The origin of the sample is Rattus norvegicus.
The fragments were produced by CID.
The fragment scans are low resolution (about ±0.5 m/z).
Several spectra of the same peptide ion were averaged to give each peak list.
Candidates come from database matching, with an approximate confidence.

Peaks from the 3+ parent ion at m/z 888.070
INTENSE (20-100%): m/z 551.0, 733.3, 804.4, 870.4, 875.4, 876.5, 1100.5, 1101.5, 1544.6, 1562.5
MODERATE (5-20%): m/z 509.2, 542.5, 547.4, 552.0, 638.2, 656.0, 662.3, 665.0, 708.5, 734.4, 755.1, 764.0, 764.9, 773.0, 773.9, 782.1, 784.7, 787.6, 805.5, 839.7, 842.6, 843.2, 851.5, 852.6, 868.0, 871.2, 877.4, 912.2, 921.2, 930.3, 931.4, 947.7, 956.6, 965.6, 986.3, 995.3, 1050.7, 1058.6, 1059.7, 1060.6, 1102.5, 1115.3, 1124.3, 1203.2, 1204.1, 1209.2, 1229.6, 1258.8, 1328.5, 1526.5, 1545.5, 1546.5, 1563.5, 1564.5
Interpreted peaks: 547.4 y5, 662.3 y6 +D, 733.3 y7 +A, 804.4 y8 +A, 875.4 y9 +A, 1100.5 y11 +PQ, 551.0 y11++, 1229.6 y12 +E, 787.6 y15++ +KES, 851.5 y16++ +Q, 995.3 y19++ +EGT, 1059.7 y20++ +E, 1124.3 y21++ +E, 1203.2 y23++ +GT, 1562.5 b15, 782.1 b15++, 965.6 b19++, 1058.6 b21++ +AD, 1209.2 b24++ +ATE, 1328.5 b13-H2O, 1544.6 b15-H2O, 773.0 b15-H2O++, 930.3 y18++ or b18++, 734.4 y7 13C, 805.5 y8 13C, 1101.5 y11 13C, 1545.5 b15-H2O 13C, 1563.5 b15 13C
Matches:
1. EGAGTEEEGTQKESEPQAAADATEVK 0.99
Modifications: none
Formula: C107H172N30O49
Theoretical neutral mass: 2661.1889 Da
Matched intensity: 64%
Backbone bonds with an ion: 14 of 25